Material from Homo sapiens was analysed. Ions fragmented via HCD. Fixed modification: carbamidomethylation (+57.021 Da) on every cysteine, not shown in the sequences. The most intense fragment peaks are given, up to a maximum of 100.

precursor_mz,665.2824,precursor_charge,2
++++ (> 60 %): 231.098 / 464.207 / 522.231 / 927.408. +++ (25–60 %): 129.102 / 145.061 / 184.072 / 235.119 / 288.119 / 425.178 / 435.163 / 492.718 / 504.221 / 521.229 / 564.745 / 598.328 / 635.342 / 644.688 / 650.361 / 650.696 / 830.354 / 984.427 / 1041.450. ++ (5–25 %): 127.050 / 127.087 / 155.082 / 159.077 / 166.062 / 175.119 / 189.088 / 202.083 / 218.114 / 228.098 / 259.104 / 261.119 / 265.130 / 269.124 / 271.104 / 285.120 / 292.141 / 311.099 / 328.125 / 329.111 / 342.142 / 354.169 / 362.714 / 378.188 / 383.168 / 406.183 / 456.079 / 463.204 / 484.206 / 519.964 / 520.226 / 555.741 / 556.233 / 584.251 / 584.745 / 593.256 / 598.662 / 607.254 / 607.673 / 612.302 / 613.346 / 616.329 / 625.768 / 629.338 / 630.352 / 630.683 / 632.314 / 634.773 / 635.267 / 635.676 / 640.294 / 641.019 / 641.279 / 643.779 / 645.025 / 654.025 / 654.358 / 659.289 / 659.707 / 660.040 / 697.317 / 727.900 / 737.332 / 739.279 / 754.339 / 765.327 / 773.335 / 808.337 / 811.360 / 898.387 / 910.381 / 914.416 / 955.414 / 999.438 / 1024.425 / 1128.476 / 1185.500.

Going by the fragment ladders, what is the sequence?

The 2+ precursor at m/z 665.2824 corresponds to a neutral mass of 1328.550 Da.

y series | from C-terminus | start H2O + H+ (19.018):
y2 231.098: +212.080 = perhaps D + P (order unknown)
y3 288.119: +57.021 = G
y4 425.178: +137.059 = H
y5 522.231: +97.053 = P
y6 659.289: +137.058 = H
y7 773.335: +114.046 = N
y8 830.354: +57.019 = G
y9 927.408: +97.054 = P
y10 984.427: +57.019 = G
y11 1041.450: +57.023 = G
y12 1128.476: +87.026 = S
y13 1185.500: +57.024 = G
Beyond the last y ion, up to the whole peptide (MH+): 144.06 = perhaps G + S (order unknown)

b ions, from the N-terminus, starting at a proton (1.007):
b(n) 145.061: +144.054 = perhaps G + S (order unknown)
b(n) 202.083: +57.022 = G
b(n) 808.337: +606.254 = a stretch that the mass alone does not identify

Partial sequence: <gap 144.054>GSGGPGNHPHG<gap 212.080>.

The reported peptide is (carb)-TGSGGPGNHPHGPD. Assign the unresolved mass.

- (carb)-T: calculated 144.053, observed 144.054
- PD: calculated 212.080, observed 212.080
Calculated mass 1328.549 Da; observed 1328.550 Da.

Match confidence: very high, 99%
Annotated peaks:
127.09,GP-CO internal
145.06,b1
155.08,GP internal
184.07,b2-H2O
202.08,b2
231.10,y2
235.12,HP internal
259.10,GSGG internal
261.12,a3
269.12,PGN internal
271.10,b3-H2O
288.12,y3
292.14,PHG internal
328.13,b4-H2O
406.18,PGNH internal
425.18,y4
464.21,y9^2+
484.21,y10-NH3^2+
492.72,y10^2+
504.22,y5-H2O
521.23,y11^2+
522.23,y5
555.74,y12-H2O^2+
556.23,y12-NH3^2+
564.75,y12^2+
584.25,y13-H2O^2+
584.75,y13-NH3^2+
593.26,y13^2+
640.29,PGNHPH internal
641.28,y6-H2O
659.29,y6
773.34,y7
808.34,b9
830.35,y8
910.38,y9-NH3
927.41,y9
984.43,y10
1024.43,b11-H2O
1041.45,y11
1128.48,y12
1185.50,y13